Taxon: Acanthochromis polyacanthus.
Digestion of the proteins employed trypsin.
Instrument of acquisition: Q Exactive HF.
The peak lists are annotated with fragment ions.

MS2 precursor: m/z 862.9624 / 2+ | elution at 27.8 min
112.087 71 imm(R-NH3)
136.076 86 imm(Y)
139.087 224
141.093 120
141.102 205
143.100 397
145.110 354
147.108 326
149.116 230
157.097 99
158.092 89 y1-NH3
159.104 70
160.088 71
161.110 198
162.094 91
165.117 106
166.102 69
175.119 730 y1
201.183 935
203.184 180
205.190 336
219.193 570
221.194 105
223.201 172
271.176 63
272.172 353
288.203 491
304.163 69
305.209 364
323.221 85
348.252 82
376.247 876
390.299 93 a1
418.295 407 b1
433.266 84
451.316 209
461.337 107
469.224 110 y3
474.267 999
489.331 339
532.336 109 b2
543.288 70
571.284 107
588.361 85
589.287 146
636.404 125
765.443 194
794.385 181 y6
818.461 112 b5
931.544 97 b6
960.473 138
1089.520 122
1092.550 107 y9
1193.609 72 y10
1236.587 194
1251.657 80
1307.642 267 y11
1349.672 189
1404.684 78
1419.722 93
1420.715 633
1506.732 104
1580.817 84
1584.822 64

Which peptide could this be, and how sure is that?
[iTRAQ8plex]-INTGQLPVEYMR (strong, 90%)

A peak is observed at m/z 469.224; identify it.
That peak, m/z 469.224, is y3: the last 3 residues (YMR), charge 1+.

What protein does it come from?
Carnitine O-acetyltransferase b (A0A3Q1I4E1), residues 113 to 124.